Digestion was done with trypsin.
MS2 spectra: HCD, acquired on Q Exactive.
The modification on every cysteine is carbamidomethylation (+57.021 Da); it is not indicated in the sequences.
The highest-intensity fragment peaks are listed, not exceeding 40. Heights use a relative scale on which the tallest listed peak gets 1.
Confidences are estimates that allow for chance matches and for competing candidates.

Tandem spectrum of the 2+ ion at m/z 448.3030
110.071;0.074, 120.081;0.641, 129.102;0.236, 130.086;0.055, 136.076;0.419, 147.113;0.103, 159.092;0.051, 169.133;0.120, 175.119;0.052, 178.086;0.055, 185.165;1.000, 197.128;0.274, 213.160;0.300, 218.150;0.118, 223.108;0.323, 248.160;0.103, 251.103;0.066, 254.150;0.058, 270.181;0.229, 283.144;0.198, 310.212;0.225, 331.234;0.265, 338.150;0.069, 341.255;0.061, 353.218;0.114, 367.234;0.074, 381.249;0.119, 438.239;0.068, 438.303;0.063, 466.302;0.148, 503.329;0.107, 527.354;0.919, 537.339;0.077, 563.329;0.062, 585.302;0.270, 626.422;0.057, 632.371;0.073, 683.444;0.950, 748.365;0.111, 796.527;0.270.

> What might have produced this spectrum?
VLGVPVIAK (0.99)

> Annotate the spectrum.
{"147.11": "y1+", "218.15": "y2+", "331.23": "y3+", "527.35": "y5+", "626.42": "y6+", "683.44": "y7+", "796.53": "y8+", "213.16": "b2+", "270.18": "b3+", "466.30": "b5+", "129.10": "y1-H2O+", "130.09": "y1-NH3+", "185.17": "a2+", "169.13": "internal VP-CO", "197.13": "internal VP", "254.15": "internal GVP", "310.21": "internal PVI", "353.22": "internal GVPV", "367.23": "internal LGVP", "381.25": "internal PVIA"}